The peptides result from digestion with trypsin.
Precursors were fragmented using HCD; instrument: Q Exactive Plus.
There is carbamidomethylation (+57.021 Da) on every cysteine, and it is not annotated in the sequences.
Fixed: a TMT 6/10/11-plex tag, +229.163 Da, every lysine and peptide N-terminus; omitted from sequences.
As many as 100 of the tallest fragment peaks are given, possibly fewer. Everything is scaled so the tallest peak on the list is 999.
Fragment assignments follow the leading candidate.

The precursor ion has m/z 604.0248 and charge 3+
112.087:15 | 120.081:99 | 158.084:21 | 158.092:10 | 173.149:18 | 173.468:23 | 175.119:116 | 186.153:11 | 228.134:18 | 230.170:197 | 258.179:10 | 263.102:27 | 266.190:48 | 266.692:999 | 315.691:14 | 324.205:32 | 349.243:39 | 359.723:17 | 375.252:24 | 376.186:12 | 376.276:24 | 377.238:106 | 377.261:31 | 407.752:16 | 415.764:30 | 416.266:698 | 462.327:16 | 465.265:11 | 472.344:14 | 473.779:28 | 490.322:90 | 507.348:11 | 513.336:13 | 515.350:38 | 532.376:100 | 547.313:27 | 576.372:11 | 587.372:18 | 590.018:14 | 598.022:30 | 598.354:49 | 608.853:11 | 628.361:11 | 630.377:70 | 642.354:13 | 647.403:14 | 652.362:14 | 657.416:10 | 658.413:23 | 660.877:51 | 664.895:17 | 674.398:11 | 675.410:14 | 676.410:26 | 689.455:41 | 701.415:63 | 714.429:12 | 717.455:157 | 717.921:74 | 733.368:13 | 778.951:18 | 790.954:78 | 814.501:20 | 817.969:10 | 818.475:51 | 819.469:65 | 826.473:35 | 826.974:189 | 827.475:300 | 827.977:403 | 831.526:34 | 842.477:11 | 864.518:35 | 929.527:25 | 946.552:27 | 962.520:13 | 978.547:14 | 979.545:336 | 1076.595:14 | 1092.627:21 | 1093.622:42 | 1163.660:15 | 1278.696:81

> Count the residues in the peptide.
It has 11 residues.

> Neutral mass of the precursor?
First m/z − 1.00728, then × 3: 1809.053 Da.

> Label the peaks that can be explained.
175.119: y1 +R; 532.376: y2 +K; 266.692: y2++; 647.403: y3 +D; 324.205: y3++; 359.723: y4++ +A; 831.526: y5 +L; 416.266: y5++; 946.552: y6 +D; 473.779: y6++; 1093.622: y7 +F; 547.313: y7++; 660.877: y9++ +NI; 377.238: b1 +F; 490.322: b2 +L; 717.455: b4 +NI; 864.518: b5 +F; 979.545: b6 +D; 1092.627: b7 +L; 1163.660: b8 +A; 1278.696: b9 +D; 818.475: b10++ +K; 158.092: y1-NH3; 515.350: y2-NH3; 258.179: y2-NH3++; 630.377: y3-NH3; 315.691: y3-NH3++; 701.415: y4-NH3; 814.501: y5-NH3; 407.752: y5-NH3++; 929.527: y6-NH3; 465.265: y6-NH3++; 1076.595: y7-NH3; 652.362: y9-NH3++; 962.520: b6-NH3; 349.243: a1; 462.327: a2; 576.372: a3; 689.455: a4; 598.022: prec-H2O+++; 598.354: prec-NH3+++; 228.134: int(LN); 263.102: int(FD); 376.186: int(IFD); 657.416: int(LADK); 112.087: immonium R-NH3; 120.081: immonium F; 230.170: whole tag

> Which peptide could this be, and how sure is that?
FLNIFDLADKR
Match confidence: near certain